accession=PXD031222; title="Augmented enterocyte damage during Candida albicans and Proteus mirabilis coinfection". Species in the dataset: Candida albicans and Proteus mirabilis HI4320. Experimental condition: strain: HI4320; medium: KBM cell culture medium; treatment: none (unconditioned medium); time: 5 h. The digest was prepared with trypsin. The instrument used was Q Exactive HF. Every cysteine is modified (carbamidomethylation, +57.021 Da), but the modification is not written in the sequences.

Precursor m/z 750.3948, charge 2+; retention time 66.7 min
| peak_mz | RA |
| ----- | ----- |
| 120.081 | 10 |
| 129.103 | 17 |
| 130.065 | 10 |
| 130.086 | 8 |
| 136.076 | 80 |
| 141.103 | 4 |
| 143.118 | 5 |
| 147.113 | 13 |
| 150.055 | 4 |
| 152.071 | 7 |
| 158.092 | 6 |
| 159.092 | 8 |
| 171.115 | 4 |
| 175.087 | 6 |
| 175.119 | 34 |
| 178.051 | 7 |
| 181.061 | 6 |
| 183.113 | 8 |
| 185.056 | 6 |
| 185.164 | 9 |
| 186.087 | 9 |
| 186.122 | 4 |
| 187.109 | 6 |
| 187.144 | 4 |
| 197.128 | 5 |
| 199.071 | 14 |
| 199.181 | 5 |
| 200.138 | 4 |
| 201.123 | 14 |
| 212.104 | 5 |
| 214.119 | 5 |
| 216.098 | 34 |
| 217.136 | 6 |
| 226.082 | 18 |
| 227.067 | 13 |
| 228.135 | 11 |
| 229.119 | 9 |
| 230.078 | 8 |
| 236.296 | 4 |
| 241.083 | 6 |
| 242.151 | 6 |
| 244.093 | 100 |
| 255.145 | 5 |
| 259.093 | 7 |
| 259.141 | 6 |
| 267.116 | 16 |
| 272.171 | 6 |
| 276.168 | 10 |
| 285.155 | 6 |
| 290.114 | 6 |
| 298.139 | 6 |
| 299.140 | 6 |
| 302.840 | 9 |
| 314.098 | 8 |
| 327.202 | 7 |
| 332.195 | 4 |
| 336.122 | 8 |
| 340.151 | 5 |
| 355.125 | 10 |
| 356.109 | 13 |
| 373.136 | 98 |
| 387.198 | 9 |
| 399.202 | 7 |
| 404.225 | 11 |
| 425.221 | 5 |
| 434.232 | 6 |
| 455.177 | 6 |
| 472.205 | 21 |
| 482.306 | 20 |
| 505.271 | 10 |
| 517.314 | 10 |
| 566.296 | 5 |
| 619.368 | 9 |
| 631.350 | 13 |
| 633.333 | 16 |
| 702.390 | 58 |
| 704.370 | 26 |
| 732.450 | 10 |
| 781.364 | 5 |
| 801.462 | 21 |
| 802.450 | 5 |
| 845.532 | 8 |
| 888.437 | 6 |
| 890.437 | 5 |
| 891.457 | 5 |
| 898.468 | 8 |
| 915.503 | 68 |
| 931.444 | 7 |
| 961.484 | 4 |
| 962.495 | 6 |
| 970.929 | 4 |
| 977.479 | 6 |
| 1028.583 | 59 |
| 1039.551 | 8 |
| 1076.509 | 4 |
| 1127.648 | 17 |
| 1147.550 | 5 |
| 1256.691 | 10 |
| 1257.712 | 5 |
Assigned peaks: y1+ +R (175.119), y2+ +T (276.168), y3+ +Q (404.225), y4+ +I (517.314), y5+ +N (631.350), y6+ +A (702.390), y7+ +V (801.462), y8+ +N (915.503), y9+ +I (1028.583), y10+ +V (1127.648), y11+ +E (1256.691), b2+ +NE (244.093), b3+ +E (373.136), b4+ +V (472.205), y1-NH3+ (158.092), y2-NH3+ (259.141), y3-NH3+ (387.198), y8-NH3+ (898.468), b2-H2O+ (226.082), b2-NH3+ (227.067), b3-H2O+ (355.125), b3-NH3+ (356.109), b4-NH3+ (455.177), b7-NH3+ (781.364), a2+ (216.098), internal VA-CO (143.118), internal VA (171.115), internal AN (186.087), internal NV-CO (186.122), internal IN-CO (200.138), internal EV-CO (201.123), internal NV (214.119), internal IN (228.135), internal EV (229.119), internal EE-H2O (241.083), internal IQ (242.151), internal EE (259.093), internal NVA (285.155), internal VIN (327.202), internal NVAN (399.202)
Match: NEEVINVANIQTR
Confidence: near certain, 99%
Modifications: none; Elemental formula: C62H106N20O23; Precursor mass error: +0.7 ppm; Bond coverage: 11 of 12; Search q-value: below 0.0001; Species: Proteus mirabilis